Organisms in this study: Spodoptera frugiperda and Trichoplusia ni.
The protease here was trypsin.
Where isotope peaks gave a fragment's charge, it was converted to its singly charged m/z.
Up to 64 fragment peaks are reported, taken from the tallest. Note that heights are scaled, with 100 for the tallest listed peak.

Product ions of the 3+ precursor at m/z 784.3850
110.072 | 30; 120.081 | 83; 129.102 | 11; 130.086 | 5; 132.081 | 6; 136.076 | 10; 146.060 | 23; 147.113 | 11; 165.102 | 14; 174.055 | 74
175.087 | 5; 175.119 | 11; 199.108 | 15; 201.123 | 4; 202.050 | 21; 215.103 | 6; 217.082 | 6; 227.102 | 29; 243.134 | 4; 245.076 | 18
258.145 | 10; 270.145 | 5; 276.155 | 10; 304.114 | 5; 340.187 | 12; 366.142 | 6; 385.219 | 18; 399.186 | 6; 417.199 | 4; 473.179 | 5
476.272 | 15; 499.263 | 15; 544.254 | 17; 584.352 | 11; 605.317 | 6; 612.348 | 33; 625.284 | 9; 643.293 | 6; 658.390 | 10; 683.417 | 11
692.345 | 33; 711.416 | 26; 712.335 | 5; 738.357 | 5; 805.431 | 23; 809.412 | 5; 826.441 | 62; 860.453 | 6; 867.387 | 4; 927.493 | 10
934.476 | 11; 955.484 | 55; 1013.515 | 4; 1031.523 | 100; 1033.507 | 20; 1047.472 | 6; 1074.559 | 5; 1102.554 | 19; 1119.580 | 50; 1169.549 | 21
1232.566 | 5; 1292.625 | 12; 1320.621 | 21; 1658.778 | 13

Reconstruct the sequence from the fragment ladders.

The precursor ion at m/z 784.3850 carries charge 3+, so its neutral mass is 2350.133 Da.

y fragments, read from the C-terminus, starting with one water and one proton (19.018):
y1 147.113: +128.095 = K
y2 276.155: +129.042 = E
y4 476.272: +200.117 = tentatively L/I + S, or T + V, order unknown
y5 605.317: +129.045 = E
y6 692.345: +87.028 = S
y7 805.431: +113.086 = L/I
y8 934.476: +129.045 = E
y9 1031.523: +97.047 = P
Intact peptide (MH+) less the final y ion: 1319.62 = a stretch of undetermined residues

From the N-terminus, the b series, with one proton (1.007) as its origin:
b 385.219: +384.212 = a stretch of undetermined residues
b 499.263: +114.044 = N
b 612.348: +113.085 = L/I
b 711.416: +99.068 = V
b 826.441: +115.025 = D
b 955.484: +129.043 = E
b 1102.554: +147.070 = F
b 1320.621: +218.067 = tentatively A + M(+15.99), or M + S, order unknown

What the steps support is (384.212 Da)NLVDEF(218.067 Da)PELSE(200.117 Da)EK; they leave the rest open. Read L as L or I.

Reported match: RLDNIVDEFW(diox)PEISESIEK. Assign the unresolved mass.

RLD weighs 384.212, for the gap of 384.212.
W(diox) weighs 218.069, for the gap of 218.067.
SI weighs 200.116, for the gap of 200.117.
Whole peptide: calculated 2350.133 Da, measured 2350.133.

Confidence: 0.90
Identified fragments: 120.081 (imm(F)), 129.102 (y1-H2O), 130.086 (y1-NH3), 147.113 (y1), 199.108 (int(PE-CO)), 201.123 (int(IS)), 215.103 (int(VD)), 217.082 (int(SE)), 227.102 (int(PE)), 243.134 (int(EI)), 245.076 (int(DE)), 258.145 (y2-H2O), 276.155 (y2), 304.114 (int(SES)), 340.187 (int(PEI)), 385.219 (b3), 417.199 (int(ISES)), 476.272 (y4), 499.263 (b4), 584.352 (a5), 605.317 (y5), 612.348 (b5), 643.293 (int(PEISES)), 683.417 (a6), 692.345 (y6), 711.416 (b6), 805.431 (y7), 809.412 (b7-NH3), 826.441 (b7), 927.493 (a8), 934.476 (y8), 955.484 (b8), 1013.515 (y9-H2O), 1031.523 (y9), 1074.559 (a9), 1102.554 (b9), 1232.566 (y10-NH3), 1292.625 (a10), 1320.621 (b10)